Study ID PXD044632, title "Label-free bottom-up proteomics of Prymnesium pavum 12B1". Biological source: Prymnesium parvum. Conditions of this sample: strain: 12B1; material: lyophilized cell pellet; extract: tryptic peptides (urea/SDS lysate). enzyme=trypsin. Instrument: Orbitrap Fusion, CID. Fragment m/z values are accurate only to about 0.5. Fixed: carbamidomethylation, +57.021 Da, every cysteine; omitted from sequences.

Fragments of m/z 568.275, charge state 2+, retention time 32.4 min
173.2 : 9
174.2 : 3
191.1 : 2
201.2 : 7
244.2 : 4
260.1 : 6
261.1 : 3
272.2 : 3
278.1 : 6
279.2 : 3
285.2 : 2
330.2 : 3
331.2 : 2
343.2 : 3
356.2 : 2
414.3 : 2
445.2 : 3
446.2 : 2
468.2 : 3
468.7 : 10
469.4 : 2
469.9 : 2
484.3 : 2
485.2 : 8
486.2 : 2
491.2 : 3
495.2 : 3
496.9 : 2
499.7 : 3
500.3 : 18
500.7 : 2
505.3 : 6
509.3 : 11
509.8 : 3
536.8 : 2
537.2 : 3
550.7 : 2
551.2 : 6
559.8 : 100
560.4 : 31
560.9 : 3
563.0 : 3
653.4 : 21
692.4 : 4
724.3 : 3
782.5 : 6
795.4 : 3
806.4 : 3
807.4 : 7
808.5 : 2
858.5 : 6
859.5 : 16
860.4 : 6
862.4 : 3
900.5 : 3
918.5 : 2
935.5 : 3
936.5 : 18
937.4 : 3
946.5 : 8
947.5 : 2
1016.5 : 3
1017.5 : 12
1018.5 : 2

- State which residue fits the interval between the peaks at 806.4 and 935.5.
  Peak-to-peak difference 129.1; matches glutamate (E), residue mass 129.0.

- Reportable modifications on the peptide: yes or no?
  No modification to report.

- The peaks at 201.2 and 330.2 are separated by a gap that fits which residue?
  Taking the difference yields 129.0, in agreement with glutamate (E), residue mass 129.0.

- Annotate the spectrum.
  173.2 -> a2 or y2-H2O, 201.2 -> b2, 260.1 -> y3-H2O, 858.5 -> b8, 278.1 -> y3, 806.4 -> y8, 935.5 -> y9, 330.2 -> b3, 1016.5 -> b10, 445.2 -> b4, 918.5 -> y9-NH3, 191.1 -> y2, 484.3 -> b5-H2O

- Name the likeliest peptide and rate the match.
  SLEDGKEVSAT, firm

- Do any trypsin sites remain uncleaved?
  Yes: after K6 (1 in all).

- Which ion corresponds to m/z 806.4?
  That peak, m/z 806.4, is y8: the last 8 residues (DGKEVSAT), charge 1+.

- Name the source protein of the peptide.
  Uncharacterized protein (AB1Y20_008974, A0AB34K2I1), residues 185 to 195.